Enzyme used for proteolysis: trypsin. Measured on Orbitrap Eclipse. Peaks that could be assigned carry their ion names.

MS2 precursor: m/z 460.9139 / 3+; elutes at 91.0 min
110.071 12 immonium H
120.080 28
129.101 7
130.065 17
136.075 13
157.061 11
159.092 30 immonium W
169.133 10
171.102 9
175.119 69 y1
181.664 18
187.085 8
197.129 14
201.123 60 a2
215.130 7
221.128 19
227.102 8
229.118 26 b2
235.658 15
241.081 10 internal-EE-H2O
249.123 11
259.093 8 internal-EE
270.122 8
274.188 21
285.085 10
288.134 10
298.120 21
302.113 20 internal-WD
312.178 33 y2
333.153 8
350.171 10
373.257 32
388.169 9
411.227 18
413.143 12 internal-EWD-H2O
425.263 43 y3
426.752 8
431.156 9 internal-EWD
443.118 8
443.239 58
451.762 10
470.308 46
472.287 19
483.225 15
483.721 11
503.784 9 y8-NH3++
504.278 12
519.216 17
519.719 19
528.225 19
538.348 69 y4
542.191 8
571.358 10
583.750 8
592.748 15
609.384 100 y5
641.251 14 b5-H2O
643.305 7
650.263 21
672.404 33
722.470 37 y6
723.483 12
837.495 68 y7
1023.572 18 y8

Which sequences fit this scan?
VEEWDIALLHR 0.99

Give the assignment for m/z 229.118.
That's b2 at m/z 229.118, in other words the first 2 residues (VE), charge 1+.

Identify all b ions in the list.
b2.